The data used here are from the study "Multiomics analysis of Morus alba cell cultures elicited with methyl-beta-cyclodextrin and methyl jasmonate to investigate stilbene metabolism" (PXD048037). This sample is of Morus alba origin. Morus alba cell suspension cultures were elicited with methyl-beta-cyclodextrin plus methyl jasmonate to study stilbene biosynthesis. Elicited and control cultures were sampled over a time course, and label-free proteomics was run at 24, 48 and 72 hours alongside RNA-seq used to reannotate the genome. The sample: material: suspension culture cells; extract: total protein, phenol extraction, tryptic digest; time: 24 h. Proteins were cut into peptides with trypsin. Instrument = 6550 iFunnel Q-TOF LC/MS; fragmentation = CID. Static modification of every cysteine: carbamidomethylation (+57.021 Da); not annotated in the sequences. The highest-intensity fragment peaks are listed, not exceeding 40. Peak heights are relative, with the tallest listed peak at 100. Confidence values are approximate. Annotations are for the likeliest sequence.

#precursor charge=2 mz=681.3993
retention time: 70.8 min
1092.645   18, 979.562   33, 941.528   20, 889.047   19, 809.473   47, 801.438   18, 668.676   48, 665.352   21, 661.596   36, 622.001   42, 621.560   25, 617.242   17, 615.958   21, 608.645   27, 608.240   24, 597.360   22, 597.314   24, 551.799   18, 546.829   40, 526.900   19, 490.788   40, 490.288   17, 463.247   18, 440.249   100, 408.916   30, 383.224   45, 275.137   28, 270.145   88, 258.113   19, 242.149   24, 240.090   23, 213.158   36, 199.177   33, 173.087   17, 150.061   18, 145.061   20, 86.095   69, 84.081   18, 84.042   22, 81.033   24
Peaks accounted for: none
Interpretation: no confident match